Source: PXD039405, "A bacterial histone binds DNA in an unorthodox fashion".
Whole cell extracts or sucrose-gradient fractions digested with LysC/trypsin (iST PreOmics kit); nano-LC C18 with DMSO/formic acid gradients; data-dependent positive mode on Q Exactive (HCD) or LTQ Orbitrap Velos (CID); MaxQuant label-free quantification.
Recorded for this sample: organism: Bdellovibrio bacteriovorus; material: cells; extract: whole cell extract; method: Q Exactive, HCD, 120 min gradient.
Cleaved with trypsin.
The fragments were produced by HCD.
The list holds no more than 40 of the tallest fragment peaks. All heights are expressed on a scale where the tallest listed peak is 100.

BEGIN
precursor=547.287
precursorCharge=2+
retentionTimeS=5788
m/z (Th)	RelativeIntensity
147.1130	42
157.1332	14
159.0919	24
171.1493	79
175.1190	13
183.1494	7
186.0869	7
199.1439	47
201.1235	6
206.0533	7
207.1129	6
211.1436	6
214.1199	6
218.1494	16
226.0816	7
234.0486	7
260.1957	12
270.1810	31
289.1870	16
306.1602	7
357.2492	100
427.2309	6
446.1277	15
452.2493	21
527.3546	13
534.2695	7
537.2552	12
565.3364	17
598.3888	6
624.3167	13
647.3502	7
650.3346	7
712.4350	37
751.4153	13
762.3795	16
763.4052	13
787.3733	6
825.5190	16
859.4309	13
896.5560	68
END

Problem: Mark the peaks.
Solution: [(147.1130, "y(1)"), (159.0919, "imm(W)"), (201.1235, "y(2)-NH3"), (218.1494, "y(2)"), (226.0816, "b(2)-H2O"), (289.1870, "y(3)"), (452.2493, "y(4)"), (534.2695, "internal WLYA"), (565.3364, "y(5)"), (624.3167, "b(5)-H2O"), (751.4153, "y(6)"), (787.3733, "b(6)-H2O")]

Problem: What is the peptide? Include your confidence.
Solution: QDVWLYAAK (confidence 99%)
Probably co-isolated: VVALNAGIPLK (2+), giving b(2) 199.1439, y(2) 260.1957, b(3) 270.1810, y(3) 357.2492, y(5) 527.3546, y(6) 598.3888, y(7) 712.4350, y(8) 825.5190, y(9) 896.5560